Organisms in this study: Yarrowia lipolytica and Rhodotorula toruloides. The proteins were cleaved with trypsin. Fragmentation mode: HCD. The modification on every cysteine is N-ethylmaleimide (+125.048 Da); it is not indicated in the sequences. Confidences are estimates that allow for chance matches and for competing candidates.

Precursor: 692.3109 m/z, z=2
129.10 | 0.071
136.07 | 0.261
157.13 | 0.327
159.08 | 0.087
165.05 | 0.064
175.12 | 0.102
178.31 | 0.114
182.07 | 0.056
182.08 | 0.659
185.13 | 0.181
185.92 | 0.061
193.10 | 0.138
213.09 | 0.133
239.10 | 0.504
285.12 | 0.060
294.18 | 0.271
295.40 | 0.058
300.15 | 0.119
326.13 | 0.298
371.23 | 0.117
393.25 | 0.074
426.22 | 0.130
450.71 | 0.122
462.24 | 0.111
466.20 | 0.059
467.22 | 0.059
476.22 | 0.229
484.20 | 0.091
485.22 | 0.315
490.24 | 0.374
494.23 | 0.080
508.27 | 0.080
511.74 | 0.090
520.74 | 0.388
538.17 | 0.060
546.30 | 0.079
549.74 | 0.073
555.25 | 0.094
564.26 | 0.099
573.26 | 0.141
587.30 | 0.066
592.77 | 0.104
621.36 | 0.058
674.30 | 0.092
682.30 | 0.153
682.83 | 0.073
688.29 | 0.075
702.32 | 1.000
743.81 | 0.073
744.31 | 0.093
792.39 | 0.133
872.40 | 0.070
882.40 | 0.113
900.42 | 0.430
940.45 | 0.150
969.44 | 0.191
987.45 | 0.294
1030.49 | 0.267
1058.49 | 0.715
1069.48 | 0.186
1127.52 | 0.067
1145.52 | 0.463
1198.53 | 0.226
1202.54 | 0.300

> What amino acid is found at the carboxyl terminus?
The residue is tyrosine (Y).

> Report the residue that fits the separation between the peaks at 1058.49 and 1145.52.
The match is serine (S): gap 87.03, residue mass 87.03.

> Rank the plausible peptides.
RFGEPDPTSASGY (confident)

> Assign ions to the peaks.
702.32 b6 | 1058.49 b10 | 182.08 y1 | 239.10 y2 | 1145.52 b11 | 900.42 b8 | 520.74 b10-H2O++ | 490.24 b4 | 485.22 b9-H2O++ | 1202.54 b12 | 326.13 y3 | 987.45 b9 | 1030.49 a10 | 136.07 imm. Y | 969.44 b9-H2O | 682.30 y7 | 573.26 b11++ | 213.09 int(PD) | 450.71 b8++ | 882.40 b8-H2O | 462.24 a4 | 592.77 b12-H2O++ | 564.26 b11-H2O++ | 484.20 y5 | 159.08 int(SA) | 494.23 b9++ | 1127.52 b11-H2O